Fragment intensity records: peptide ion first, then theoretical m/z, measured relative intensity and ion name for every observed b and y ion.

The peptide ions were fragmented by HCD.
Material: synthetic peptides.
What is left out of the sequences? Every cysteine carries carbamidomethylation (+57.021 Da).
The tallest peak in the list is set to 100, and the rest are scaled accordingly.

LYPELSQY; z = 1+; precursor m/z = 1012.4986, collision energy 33
182.0812 : 3 <y(1)>
277.1547 : 20 <b(2)>
310.1397 : 20 <y(2)>
374.2074 : 4 <b(3)>
397.1718 : 16 <y(3)>
503.2500 : 23 <b(4)>
510.2558 : 12 <y(4)>
616.3341 : 8 <b(5)>
703.3661 : 3 <b(6)>
736.3512 : 100 <y(6)>
899.4146 : 7 <y(7)>

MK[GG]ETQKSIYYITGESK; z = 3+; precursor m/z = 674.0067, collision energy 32
147.1128 : 22 <y(1)>
234.1448 : 60 <y(2)>
363.1874 : 9 <y(3)>
374.1856 : 16 <b(2)>
420.2089 : 41 <y(4)>
430.7184 : 3 <b(6)²⁺>
474.2344 : 12 <b(7)²⁺>
503.2282 : 20 <b(3)>
521.2566 : 100 <y(5)>
530.7764 : 6 <b(8)²⁺>
604.2759 : 9 <b(4)>
612.3081 : 6 <b(9)²⁺>
634.3406 : 57 <y(6)>
732.3345 : 19 <b(5)>
759.3959 : 4 <y(13)²⁺>
797.4039 : 59 <y(7)>
823.9172 : 5 <y(14)²⁺>
860.4294 : 4 <b(6)>
947.4615 : 12 <b(7)>
960.4673 : 56 <y(8)>
1060.5455 : 6 <b(8)>
1073.5514 : 13 <y(9)>
1160.5834 : 13 <y(10)>
1223.6089 : 3 <b(9)>

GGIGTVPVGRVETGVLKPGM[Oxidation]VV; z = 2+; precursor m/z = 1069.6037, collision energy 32
228.1343 : 3 <b(3)>
285.1557 : 4 <b(4)>
364.1901 : 6 <y(3)>
386.2034 : 7 <b(5)>
421.2115 : 3 <y(4)>
485.2718 : 4 <b(6)>
518.2643 : 100 <y(5)>
640.8515 : 3 <b(14)²⁺>
646.3593 : 17 <y(6)>
681.3930 : 3 <b(8)>
690.3857 : 1 <b(15)²⁺>
759.4433 : 4 <y(7)>
827.4714 : 10 <y(16)²⁺>
859.5016 : 13 <b(18)²⁺>
877.0057 : 3 <y(17)²⁺>
888.0123 : 3 <b(19)²⁺>
894.5156 : 3 <b(10)>
915.5332 : 4 <y(9)>
961.5300 : 4 <b(20)²⁺>
1011.0643 : 4 <b(21)²⁺>
1016.5809 : 4 <y(10)>
1122.6266 : 10 <b(12)>
1223.6743 : 3 <b(13)>
1280.6957 : 4 <b(14)>
1379.7642 : 17 <b(15)>
1457.8145 : 1 <y(14)>
1492.8481 : 27 <b(16)>
1620.9431 : 89 <b(17)>
1653.9357 : 10 <y(16)>

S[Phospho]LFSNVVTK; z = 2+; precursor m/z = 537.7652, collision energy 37
147.1128 : 27 <y(1)>
248.1605 : 52 <y(2)>
281.0897 : 4 <b(2)>
347.2289 : 37 <y(3)>
397.7240 : 4 <y(7)²⁺>
428.1581 : 3 <b(3)>
446.2973 : 10 <y(4)>
560.3402 : 20 <y(5)>
647.3723 : 100 <y(6)>
794.4407 : 73 <y(7)>
907.5247 : 5 <y(8)>

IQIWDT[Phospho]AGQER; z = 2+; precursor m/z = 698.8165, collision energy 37
175.1190 : 20 <y(1)>
242.1499 : 100 <b(2)>
304.1616 : 5 <y(2)>
355.2340 : 6 <b(3)>
432.2201 : 3 <y(3)>
489.2416 : 17 <y(4)>
541.3133 : 2 <b(4)>
560.2787 : 26 <y(5)>
856.3196 : 4 <y(7)>
1042.3989 : 11 <y(8)>
1155.4830 : 5 <y(9)>

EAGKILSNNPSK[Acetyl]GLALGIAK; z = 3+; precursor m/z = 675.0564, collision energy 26
147.1128 : 9 <y(1)>
201.0870 : 3 <b(2)>
218.1499 : 14 <y(2)>
331.2340 : 3 <y(3)>
388.2554 : 12 <y(4)>
456.7975 : 3 <y(9)²⁺>
464.2484 : 9 <b(9)²⁺>
499.2875 : 4 <b(5)>
501.3395 : 13 <y(5)>
548.8398 : 100 <y(11)²⁺>
572.3766 : 21 <y(6)>
605.8613 : 12 <y(12)²⁺>
612.3715 : 10 <b(6)>
669.8542 : 5 <b(13)²⁺>
685.4607 : 10 <y(7)>
742.4822 : 86 <y(8)>
813.4465 : 8 <b(8)>
912.0411 : 8 <y(18)²⁺>
912.5877 : 37 <y(9)>
927.4894 : 35 <b(9)>
999.6197 : 18 <y(10)>
1096.6725 : 26 <y(11)>
1111.5742 : 7 <b(11)>

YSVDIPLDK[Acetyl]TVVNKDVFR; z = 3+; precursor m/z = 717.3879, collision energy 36
175.1190 : 18 <y(1)>
251.1026 : 49 <b(2)>
322.1874 : 10 <y(2)>
350.1711 : 2 <b(3)>
421.2558 : 38 <y(3)>
439.2481 : 2 <y(7)²⁺>
465.1980 : 32 <b(4)>
536.2827 : 21 <y(4)>
539.3062 : 2 <y(9)²⁺>
624.3589 : 17 <y(10)²⁺>
664.3777 : 15 <y(5)>
681.8724 : 22 <y(11)²⁺>
738.4145 : 19 <y(12)²⁺>
778.4206 : 65 <y(6)>
786.9409 : 100 <y(13)²⁺>
843.4828 : 8 <y(14)²⁺>
877.4890 : 62 <y(7)>
950.5306 : 6 <y(16)²⁺>
976.5574 : 51 <y(8)>
1077.6051 : 65 <y(9)>
1247.7107 : 24 <y(10)>
1362.7375 : 33 <y(11)>
1475.8217 : 11 <y(12)>
1572.8744 : 17 <y(13)>

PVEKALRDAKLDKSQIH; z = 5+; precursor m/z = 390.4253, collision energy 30
156.0768 : 100 <y(1)>
197.1284 : 29 <b(2)>
242.6293 : 4 <y(4)²⁺>
269.1608 : 27 <y(2)>
306.6768 : 19 <y(5)²⁺>
323.5223 : 11 <y(8)³⁺>
326.1711 : 15 <b(3)>
347.2014 : 44 <y(9)³⁺>
364.1903 : 28 <y(6)²⁺>
370.2206 : 5 <b(10)³⁺>
397.2194 : 6 <y(3)>
420.7323 : 44 <y(7)²⁺>
446.2576 : 9 <b(12)³⁺>
454.2660 : 5 <b(4)>
455.2613 : 50 <b(8)²⁺>
475.2720 : 8 <y(12)³⁺>
484.2514 : 37 <y(4)>
484.7798 : 12 <y(8)²⁺>
490.7798 : 6 <b(9)²⁺>
498.9511 : 15 <y(13)³⁺>
520.2984 : 6 <y(9)²⁺>
541.6494 : 17 <y(14)³⁺>
584.6636 : 16 <y(15)³⁺>
612.3464 : 19 <y(5)>
727.3734 : 16 <y(6)>
747.9230 : 4 <y(13)²⁺>

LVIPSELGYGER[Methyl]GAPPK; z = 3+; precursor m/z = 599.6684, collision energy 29
213.1598 : 30 <b(2)>
326.2438 : 3 <b(3)>
341.2183 : 10 <y(3)>
523.2749 : 2 <y(10)²⁺>
579.8170 : 4 <y(11)²⁺>
644.3383 : 3 <y(12)²⁺>
687.8542 : 9 <y(13)²⁺>
736.3806 : 100 <y(14)²⁺>
792.9227 : 27 <y(15)²⁺>
825.4577 : 2 <y(8)>
842.4568 : 2 <y(16)²⁺>
1045.5425 : 3 <y(10)>